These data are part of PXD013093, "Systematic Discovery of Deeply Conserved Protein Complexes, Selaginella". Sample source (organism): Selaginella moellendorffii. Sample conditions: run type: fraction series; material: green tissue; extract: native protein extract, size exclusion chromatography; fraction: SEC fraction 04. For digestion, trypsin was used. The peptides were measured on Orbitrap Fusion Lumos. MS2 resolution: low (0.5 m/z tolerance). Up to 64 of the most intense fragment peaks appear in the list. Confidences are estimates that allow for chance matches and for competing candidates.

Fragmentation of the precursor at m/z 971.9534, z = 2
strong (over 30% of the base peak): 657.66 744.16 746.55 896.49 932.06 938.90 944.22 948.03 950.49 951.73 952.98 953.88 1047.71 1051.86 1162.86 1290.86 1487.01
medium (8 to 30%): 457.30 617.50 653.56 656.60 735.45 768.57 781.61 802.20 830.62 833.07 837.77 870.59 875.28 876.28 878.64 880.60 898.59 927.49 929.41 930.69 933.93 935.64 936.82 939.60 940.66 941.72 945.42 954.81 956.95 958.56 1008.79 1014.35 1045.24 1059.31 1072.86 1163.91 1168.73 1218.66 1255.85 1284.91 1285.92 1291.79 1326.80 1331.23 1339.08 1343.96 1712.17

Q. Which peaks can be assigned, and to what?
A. 457.30 -> b4; 617.50 -> y6; 653.56 -> b6; 744.16 -> y14^2+; 746.55 -> y7; 781.61 -> b7; 878.64 -> b8-18; 896.49 -> b8; 935.64 -> b9-18; 953.88 -> b9; 954.81 -> b9 13C; 1047.71 -> y10; 1162.86 -> y11; 1163.91 -> y11 13C; 1290.86 -> y12; 1291.79 -> y12 13C; 1326.80 -> b12; 1487.01 -> y14

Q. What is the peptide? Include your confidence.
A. LLDDPVQDGDEESAQVGR
Estimated probability: 99%

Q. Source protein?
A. DUF7642 domain-containing protein (SELMODRAFT_186275, D8T800), residues 18 to 35; it is shared, with other genes numbering 1.

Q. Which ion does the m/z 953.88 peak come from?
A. The m/z 953.88 peak is b9, meaning the first 9 residues (LLDDPVQDG), charge 1+.

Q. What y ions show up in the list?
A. y6, y7, y10, y11, y12 and y14.